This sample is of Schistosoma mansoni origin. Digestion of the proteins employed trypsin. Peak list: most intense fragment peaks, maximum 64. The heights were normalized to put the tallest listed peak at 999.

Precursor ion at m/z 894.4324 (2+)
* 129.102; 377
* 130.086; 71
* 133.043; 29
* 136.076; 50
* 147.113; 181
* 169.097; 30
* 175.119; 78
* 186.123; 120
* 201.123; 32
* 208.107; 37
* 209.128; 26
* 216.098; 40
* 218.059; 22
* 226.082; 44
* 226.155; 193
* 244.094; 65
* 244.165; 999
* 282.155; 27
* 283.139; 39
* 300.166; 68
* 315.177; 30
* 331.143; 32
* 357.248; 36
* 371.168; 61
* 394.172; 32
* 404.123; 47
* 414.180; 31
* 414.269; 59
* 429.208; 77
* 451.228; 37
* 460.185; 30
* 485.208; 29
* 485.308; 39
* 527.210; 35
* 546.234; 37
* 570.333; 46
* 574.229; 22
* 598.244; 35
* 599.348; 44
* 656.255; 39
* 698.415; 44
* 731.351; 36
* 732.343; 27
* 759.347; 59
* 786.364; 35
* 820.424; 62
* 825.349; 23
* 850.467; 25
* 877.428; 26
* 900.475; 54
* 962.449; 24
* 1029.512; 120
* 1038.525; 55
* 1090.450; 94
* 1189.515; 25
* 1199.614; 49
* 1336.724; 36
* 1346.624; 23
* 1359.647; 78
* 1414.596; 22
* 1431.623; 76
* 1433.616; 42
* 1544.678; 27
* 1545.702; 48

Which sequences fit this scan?
GKNEC[Carbamidomethyl]GIESDVNAGIPK
Reliability: firm, 99%

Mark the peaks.
y1 147.113, y2 244.165, y3 357.248, y4 414.269, y5 485.308, y6 599.348, y7 698.415, y9 900.475, y10 1029.512, y12 1199.614, y13 1359.647, b2 186.123, b3 300.166, b4 429.208, b7 759.347, b10 1090.450, b11 1189.515, b14 1431.623, b15 1544.678, y1-H2O 129.102, y1-NH3 130.086, y2-H2O 226.155, b2-NH3 169.097, b3-H2O 282.155, b3-NH3 283.139, b14-NH3 1414.596, a7 731.351, int(NE-CO) 216.098, int(C[Carbamidomethyl]G) 218.059, int(NE-H2O) 226.082, int(NE) 244.094, int(C[Carbamidomethyl]GI) 331.143, int(NEC[Carbamidomethyl]) 404.123, int(EC[Carbamidomethyl]GI) 460.185, immonium C(cam) 133.043

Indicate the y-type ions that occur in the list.
y1, y2, y3, y4, y5, y6, y7, y9, y10, y12 and y13.

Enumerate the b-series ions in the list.
b2, b3, b4, b7, b10, b11, b14 and b15.